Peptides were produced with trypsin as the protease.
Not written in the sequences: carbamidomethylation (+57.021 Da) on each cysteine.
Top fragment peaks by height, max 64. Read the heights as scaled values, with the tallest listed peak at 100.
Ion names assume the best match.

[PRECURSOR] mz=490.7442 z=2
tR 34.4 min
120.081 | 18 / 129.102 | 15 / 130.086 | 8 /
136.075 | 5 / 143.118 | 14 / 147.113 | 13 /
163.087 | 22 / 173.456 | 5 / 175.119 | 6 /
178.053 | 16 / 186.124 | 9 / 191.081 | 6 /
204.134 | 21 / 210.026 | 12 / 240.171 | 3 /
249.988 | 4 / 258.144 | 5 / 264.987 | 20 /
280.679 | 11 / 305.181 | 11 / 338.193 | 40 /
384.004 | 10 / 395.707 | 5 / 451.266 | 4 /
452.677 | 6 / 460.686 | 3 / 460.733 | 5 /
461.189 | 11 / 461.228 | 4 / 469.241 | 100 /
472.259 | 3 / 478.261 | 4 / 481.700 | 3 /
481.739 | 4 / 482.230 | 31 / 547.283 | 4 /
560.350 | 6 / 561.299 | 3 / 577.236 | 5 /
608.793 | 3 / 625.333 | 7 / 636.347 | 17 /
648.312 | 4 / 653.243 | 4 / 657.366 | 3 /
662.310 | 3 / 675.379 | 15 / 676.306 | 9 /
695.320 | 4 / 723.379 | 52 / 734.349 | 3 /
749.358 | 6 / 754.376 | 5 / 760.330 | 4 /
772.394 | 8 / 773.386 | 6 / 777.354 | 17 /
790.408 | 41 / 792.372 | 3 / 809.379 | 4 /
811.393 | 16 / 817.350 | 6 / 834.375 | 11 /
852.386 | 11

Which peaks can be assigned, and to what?
y1 (147.11), y2 (204.13), y3 (305.18), y5 (560.35), y5++ (280.68), y6 (675.38), y6++ (338.19), y7 (790.41), y7++ (395.71), b1 (191.08), b4 (577.24), b5 (676.31), b6 (777.35), b7 (834.38), y1-H2O (129.10), y1-NH3 (130.09), y2-H2O (186.12), y6-H2O (657.37), y7-H2O (772.39), y7-NH3 (773.39), b6-NH3 (760.33), b7-NH3 (817.35), a1 (163.09), a5 (648.31), a6 (749.36), p-H2O++ (481.74), p-NH3++ (482.23), VTG internal (258.14), F immonium (120.08)

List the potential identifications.
[Carbamyl]-FDDRVTGK
P(correct): 85%

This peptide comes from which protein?
Acetolactate synthase (ilvB, A0A916KMG4), residues 280 to 287.